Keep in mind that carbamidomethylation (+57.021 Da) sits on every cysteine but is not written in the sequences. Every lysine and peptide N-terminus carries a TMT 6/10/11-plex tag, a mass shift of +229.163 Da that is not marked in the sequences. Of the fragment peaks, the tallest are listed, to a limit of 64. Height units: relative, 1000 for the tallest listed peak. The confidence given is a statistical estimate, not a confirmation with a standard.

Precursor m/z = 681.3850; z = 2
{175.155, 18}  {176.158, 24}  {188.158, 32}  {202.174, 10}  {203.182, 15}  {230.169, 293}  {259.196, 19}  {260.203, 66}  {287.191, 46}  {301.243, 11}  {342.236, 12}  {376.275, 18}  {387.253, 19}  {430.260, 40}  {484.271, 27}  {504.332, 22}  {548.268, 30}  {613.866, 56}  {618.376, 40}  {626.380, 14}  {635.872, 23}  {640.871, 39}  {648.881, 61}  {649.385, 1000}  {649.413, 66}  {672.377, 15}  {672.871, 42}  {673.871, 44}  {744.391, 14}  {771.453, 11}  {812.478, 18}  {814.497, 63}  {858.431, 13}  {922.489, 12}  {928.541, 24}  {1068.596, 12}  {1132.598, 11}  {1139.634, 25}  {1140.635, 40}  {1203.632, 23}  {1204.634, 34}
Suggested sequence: GM[Oxidation]NPVNQK
Certainty: 90%
Elemental formula: C52[13C]8H102N14[15N]2O17S
Explained intensity: 70%
Bonds covered: 6 of 7
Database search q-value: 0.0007
Residues whose order the peaks leave open: P4-V5
Matched peaks: 230.169 -> intact tag, 259.196 -> a1, 287.191 -> b1, 376.275 -> y1, 484.271 -> b3-64, 504.332 -> y2, 548.268 -> b3, 618.376 -> y3, 649.385 -> parent-64^2+, 672.377 -> parent-18^2+, 672.871 -> parent-17^2+, 744.391 -> b5, 814.497 -> y5, 858.431 -> b6, 922.489 -> b7-64, 928.541 -> y6

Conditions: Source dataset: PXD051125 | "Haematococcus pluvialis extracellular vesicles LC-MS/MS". The study profiles the proteins of extracellular vesicles isolated from the culture medium of the microalga Haematococcus pluvialis at three growth stages (green vegetative motile, green nonmotile, red nonmotile cyst), grown under high light and sodium acetate stress. Two biological replicates per stage were TMT-labelled, pooled, and fractionated by HPLC before LC-MS/MS. Sample details: organism: Haematococcus pluvialis; material: extracellular vesicles from culture medium; treatment: high light (350 µmol/m2/s) and sodium acetate (45 mM) stress; extract: exosome protein extraction kit, tryptic peptides; method: TMT labelling, HPLC fractionation, LC-MS/MS. Protease: trypsin.